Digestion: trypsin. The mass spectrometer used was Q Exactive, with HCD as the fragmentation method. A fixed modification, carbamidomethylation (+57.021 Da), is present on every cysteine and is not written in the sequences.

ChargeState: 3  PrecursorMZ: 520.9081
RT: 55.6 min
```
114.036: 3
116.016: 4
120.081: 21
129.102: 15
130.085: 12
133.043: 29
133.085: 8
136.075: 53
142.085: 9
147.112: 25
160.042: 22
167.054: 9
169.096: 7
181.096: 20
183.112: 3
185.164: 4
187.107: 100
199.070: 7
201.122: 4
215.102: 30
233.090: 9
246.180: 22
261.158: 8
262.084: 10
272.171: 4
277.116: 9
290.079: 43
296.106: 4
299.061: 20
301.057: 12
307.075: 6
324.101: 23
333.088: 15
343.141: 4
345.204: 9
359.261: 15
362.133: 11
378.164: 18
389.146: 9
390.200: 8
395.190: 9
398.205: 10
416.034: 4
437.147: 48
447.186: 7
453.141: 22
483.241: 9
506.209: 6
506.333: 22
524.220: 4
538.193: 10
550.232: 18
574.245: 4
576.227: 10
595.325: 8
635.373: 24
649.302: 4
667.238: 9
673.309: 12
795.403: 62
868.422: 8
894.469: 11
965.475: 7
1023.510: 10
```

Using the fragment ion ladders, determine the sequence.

Precursor record: m/z 520.9081 | charge 3+ | neutral mass 1559.702 Da.

y-ion ladder, read starting at the C-terminus, from H2O plus a proton (19.018):
y1 147.112: +128.094 = K
y2 246.180: +99.068 = V
y3 359.261: +113.081 = L/I
y4 506.333: +147.072 = F
y5 635.373: +129.040 = E
y6 795.403: +160.030 = C(+57.02)
y7 894.469: +99.066 = V
y8 1023.510: +129.041 = E
What is left from the last y ion to MH+: 537.20 = unidentified residues

Reading from the N-terminal end, the b series starts at a proton (1.007):
b2 215.102: +214.095 = a gap consistent with D + V
b3 378.164: +163.062 = Y
b4 538.193: +160.029 = C(+57.02)
b5 667.238: +129.045 = E

Together the steps give [214.095 Da]YCEVCEFLVK, with each open stretch written as its mass. Read L as L or I.

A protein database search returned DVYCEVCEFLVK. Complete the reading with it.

DV accounts for the 214.095 gap (calc. 214.095).
Total: 1559.700 Da calculated, 1559.702 Da from the precursor.

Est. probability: 99%
Fragment matches: y1 +K (147.112), y2 +V (246.180), y3 +L (359.261), y4 +F (506.333), y5 +E (635.373), y6 +C (795.403), y6 2+ (398.205), y7 +V (894.469), y8 +E (1023.510), b2 +DV (215.102), b3 +Y (378.164), b4 +C (538.193), b5 +E (667.238), y1-H2O (129.102), y1-NH3 (130.085), a2 (187.107), internal FL (261.158), internal CE-CO (262.084), internal EF (277.116), internal CE (290.079), internal YC-CO (296.106), internal YC (324.101), internal CEV (389.146), internal EFL (390.200), internal CEF (437.147), internal YCE (453.141), internal CEFL (550.232), imm F (120.081), imm C(cam) (133.043), imm Y (136.075)